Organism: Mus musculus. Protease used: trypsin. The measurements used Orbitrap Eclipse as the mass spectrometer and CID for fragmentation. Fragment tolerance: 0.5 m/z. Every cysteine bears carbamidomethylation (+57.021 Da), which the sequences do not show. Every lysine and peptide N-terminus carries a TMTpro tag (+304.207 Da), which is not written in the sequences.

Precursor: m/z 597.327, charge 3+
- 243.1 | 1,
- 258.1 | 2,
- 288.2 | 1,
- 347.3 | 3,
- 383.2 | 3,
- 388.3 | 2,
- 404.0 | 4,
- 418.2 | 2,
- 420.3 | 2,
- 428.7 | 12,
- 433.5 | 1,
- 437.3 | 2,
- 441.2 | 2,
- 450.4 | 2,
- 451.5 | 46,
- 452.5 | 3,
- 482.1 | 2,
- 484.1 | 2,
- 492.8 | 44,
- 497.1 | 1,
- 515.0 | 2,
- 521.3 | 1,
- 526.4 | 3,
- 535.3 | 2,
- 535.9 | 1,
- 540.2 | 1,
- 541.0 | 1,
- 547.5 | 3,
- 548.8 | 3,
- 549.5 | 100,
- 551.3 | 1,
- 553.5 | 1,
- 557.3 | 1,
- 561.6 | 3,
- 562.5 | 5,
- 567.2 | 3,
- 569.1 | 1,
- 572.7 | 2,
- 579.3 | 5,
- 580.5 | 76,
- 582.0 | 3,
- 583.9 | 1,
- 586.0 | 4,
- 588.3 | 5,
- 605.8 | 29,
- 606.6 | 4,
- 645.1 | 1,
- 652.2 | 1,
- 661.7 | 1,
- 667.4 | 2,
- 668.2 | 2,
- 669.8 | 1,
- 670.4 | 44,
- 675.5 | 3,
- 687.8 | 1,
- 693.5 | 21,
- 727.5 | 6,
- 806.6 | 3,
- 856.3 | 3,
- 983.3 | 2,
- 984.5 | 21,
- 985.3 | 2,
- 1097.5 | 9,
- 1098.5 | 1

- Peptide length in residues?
  Residues: 9.

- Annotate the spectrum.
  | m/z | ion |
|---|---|
| 347.3 | y3^2 |
| 404.0 | y4^2 |
| 428.7 | b4^2 |
| 451.5 | y1 |
| 452.5 | y1 M+1 |
| 492.8 | b5^2 |
| 549.5 | b6^2 |
| 562.5 | y2-H2O |
| 580.5 | y2 |
| 605.8 | b7^2 |
| 670.4 | b8^2 |
| 675.5 | y3-H2O |
| 693.5 | y3 |
| 727.5 | b3 |
| 806.6 | y4 |
| 856.3 | b4 |
| 984.5 | b5 |
| 985.3 | b5 M+1 |
| 1097.5 | b6 |
| 1098.5 | b6 M+1 |

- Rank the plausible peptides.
  1. DFCEQLLEK, almost certain, 99%

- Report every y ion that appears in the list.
  y1, y2, y3 and y4.

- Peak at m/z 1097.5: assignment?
  m/z 1097.5 is labelled b6, which refers to the first 6 residues (DFCEQL), charge 1+.

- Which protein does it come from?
  Rhodopsin kinase GRK1 (Grk1, Q9WVL4), residues 425 to 433.